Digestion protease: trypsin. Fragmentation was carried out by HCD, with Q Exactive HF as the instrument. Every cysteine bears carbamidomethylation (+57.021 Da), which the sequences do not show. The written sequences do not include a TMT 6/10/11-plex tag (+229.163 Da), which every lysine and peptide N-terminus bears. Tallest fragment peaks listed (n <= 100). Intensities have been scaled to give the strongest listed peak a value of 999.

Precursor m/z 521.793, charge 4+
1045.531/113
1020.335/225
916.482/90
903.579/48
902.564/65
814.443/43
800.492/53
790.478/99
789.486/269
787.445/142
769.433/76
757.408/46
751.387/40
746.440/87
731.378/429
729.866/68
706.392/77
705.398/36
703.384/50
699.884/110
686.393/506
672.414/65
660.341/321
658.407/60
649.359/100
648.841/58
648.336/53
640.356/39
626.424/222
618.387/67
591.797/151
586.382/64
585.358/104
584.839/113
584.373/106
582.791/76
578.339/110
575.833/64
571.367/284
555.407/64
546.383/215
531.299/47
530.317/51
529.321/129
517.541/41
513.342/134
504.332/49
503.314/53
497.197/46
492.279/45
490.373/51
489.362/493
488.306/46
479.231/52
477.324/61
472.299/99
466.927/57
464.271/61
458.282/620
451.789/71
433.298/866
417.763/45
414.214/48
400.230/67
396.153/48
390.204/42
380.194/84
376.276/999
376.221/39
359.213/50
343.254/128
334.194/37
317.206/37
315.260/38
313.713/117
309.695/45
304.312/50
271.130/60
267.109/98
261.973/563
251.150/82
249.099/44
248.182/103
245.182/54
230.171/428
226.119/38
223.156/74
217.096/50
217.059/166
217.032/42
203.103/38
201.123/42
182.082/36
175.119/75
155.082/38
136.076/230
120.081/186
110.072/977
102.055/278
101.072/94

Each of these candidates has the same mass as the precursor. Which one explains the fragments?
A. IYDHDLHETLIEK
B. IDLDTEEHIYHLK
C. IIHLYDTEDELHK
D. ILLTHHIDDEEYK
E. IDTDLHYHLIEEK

Final answer: B, IDLDTEEHIYHLK.

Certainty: near certain
Marked peaks:
- y1, 376.276
- y2, 489.362
- y2^2, 245.182
- y3, 626.424
- y3^2, 313.713
- y4, 789.486
- y5, 902.564
- y5^2, 451.789
- y7^2, 584.839
- y8^2, 649.359
- y9^2, 699.884
- y9^3, 466.927
- y10^2, 757.408
- b1, 343.254
- b2, 458.282
- b3, 571.367
- b4, 686.393
- b5, 787.445
- b6, 916.482
- b7, 1045.531
- b8^2, 591.797
- b9^2, 648.336
- b10^2, 729.866
- y7-H2O^2, 575.833
- y8-H2O^2, 640.356
- b5-H2O, 769.433
- b8-H2O^2, 582.791
- a1, 315.260
- precursor-NH3^4, 517.541
- HI-CO internal, 223.156
- EH-H2O internal, 249.099
- HI internal, 251.150
- EH internal, 267.109
- EHI internal, 380.194
- EEH internal, 396.153
- HIY internal, 414.214
- TEEH internal, 497.197
- imm(E), 102.055
- imm(H), 110.072
- imm(Y), 136.076
- tag ion, 230.171
- b9^2 isotope, 648.841